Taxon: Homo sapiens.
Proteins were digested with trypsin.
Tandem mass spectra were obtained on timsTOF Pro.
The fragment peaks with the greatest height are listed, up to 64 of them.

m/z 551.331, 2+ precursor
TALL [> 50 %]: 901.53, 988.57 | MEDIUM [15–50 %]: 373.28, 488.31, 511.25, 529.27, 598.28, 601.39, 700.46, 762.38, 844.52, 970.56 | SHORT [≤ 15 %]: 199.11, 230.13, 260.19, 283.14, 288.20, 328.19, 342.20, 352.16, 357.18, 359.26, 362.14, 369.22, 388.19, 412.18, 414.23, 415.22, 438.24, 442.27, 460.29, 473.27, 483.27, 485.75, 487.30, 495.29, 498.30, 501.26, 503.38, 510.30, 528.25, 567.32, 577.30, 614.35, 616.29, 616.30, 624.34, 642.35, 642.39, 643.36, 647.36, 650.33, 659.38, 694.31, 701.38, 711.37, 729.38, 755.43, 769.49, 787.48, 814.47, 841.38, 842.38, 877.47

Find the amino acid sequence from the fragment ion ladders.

Converting the precursor at m/z 551.331 (2+) to neutral mass gives 1100.647 Da.

y-ion ladder, read starting at the C-terminus, from H2O plus a proton (19.018):
y2 260.19: +241.17 = a mass that would fit K + L/I
y3 373.28: +113.09 = L/I
y4 488.31: +115.03 = D
y5 601.39: +113.08 = L/I
y6 700.46: +99.07 = V
y7 787.48: +87.02 = S
y8 844.52: +57.04 = G
y9 901.53: +57.01 = G
y10 988.57: +87.04 = S
MH+ - last y ion: 113.08 = L/I

Beginning at a proton (1.007), read the b ions from the N-terminus:
b? 501.26: +500.25 = residues not identified by this step
b? 614.35: +113.09 = L/I
b? 729.38: +115.03 = D
What is left from the last b ion to MH+ less water: 354.26 = residues not identified by this step

Partial sequence: LSGGSVLDL[241.17 Da]. Any L could be I.

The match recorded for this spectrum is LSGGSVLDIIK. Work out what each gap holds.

241.17 Da is IK, whose residues add up to 241.179.
The whole peptide comes to 1100.644 Da, against 1100.647 measured.

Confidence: near certain
Peaks accounted for: 260.19: y(2); 328.19: int(VLD); 342.20: int(LDI); 373.28: y(3); 415.22: int(SVLD); 442.27: y(9)-H2O^2; 488.31: y(4); 501.26: b(6); 601.39: y(5); 614.35: b(7); 700.46: y(6); 711.37: b(8)-H2O; 729.38: b(8); 769.49: y(7)-H2O; 787.48: y(7); 844.52: y(8); 901.53: y(9); 970.56: y(10)-H2O; 988.57: y(10)